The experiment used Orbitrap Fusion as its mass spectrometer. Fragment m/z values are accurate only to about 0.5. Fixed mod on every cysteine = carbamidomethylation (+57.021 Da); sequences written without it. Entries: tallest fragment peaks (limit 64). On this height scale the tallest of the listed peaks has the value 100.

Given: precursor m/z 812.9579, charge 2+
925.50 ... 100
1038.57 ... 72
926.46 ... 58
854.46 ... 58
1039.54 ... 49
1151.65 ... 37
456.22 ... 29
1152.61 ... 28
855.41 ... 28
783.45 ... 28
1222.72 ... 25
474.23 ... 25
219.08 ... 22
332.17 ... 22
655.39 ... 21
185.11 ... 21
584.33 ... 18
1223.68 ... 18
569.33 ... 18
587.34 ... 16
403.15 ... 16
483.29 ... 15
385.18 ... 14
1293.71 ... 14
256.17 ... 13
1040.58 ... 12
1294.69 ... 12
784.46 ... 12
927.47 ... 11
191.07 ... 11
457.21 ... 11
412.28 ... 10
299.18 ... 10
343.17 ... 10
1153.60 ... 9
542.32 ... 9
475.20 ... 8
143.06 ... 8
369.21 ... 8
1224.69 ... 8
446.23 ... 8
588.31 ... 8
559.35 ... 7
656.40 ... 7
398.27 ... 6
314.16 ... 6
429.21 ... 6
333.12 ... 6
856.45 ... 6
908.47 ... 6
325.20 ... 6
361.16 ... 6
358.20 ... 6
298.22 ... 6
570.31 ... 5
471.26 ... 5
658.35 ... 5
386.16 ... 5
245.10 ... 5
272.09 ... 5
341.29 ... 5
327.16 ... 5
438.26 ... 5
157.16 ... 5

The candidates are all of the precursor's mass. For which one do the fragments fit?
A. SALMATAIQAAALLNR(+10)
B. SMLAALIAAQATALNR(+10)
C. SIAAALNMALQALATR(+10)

B: SMLAALIAAQATALNR(+10). Tally of matched b and y ions: 8 for A, 18 for B and 3 for C.

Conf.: firm, 99%
Matched peaks: 925.50: y(9) | 1038.57: y(10) | 926.46: y(9) iso1 | 854.46: y(8) | 1039.54: y(10) iso1 | 1151.65: y(11) | 456.22: b(5)-H2O | 1152.61: y(11) iso1 | 855.41: y(8) iso1 | 783.45: y(7) | 1222.72: y(12) | 474.23: b(5) | 219.08: b(2) | 332.17: b(3) | 655.39: y(6) | 185.11: y(1) | 584.33: y(5) | 1223.68: y(12) iso1 | 569.33: b(6)-H2O | 587.34: b(6) | 403.15: b(4) | 483.29: y(4) | 385.18: b(4)-H2O | 1293.71: y(13) | 1294.69: y(13) iso1 | 784.46: y(7) iso1 | 191.07: a(2) | 457.21: b(5)-H2O iso1 | 412.28: y(3) | 299.18: y(2) | 475.20: b(5) iso1 | 446.23: a(5) | 588.31: b(6) iso1 | 559.35: a(6) | 656.40: y(6) iso1 | 314.16: b(3)-H2O | 908.47: y(9)-NH3